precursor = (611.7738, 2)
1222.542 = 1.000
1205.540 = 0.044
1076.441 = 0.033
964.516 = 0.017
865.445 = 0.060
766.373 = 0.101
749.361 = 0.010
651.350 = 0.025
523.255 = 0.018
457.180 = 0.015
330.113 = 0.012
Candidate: C[+39.9949]DVVDKNFDK
Confidence: likely
Ions assigned:
1222.542 = 1.000 "p+"
1205.540 = 0.044 "n/a"
1076.441 = 0.033 "b9+"
964.516 = 0.017 "y8+"
865.445 = 0.060 "y7+"
766.373 = 0.101 "y6+"
749.361 = 0.010 "n/a"
651.350 = 0.025 "y5+"
523.255 = 0.018 "y4+"
457.180 = 0.015 "b4+"
330.113 = 0.012 "a3+"

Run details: Sampled organism(s): Phytophthora nicotianae. Conditions of this sample: material: zoospore flagella membrane fraction; time: zoospore stage; medium: V8 liquid medium, then 2% water agar for 7 days, zoospores released in water; extract: membrane-enriched (Mem-PER), SDS-PAGE gel band in-gel tryptic digest. Proteins were cut into peptides with trypsin. Instrument of acquisition: timsTOF Pro.